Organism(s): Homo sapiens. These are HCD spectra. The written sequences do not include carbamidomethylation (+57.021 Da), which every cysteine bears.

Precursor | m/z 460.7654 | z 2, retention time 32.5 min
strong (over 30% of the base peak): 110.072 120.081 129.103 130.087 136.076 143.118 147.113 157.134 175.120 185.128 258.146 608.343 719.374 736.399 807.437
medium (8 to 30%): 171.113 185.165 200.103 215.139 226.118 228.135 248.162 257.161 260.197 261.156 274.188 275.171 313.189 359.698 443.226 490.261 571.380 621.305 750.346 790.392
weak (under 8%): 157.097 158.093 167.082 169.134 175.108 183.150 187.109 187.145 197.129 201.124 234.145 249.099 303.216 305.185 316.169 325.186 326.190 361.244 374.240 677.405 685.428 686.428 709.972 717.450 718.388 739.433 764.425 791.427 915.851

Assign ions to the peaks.
147.11	y1
275.17	y2
374.24	y3
608.34	y5
736.40	y6
807.44	y7
185.13	b2
313.19	b3
129.10	y1-H2O
130.09	y1-NH3
257.16	y2-H2O
258.15	y2-NH3
718.39	y6-H2O
719.37	y6-NH3
359.70	y6-H2O++
443.23	b4-NH3
157.13	a2
187.11	SV internal
200.10	AQ internal
228.14	VQ internal
120.08	F immonium

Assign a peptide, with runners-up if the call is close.
IAQFSVQK
Confidence in the match: near certain, 99%
Could also be: none found

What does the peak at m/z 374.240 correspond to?
That peak, m/z 374.240, is y3: the last 3 residues (VQK), charge 1+.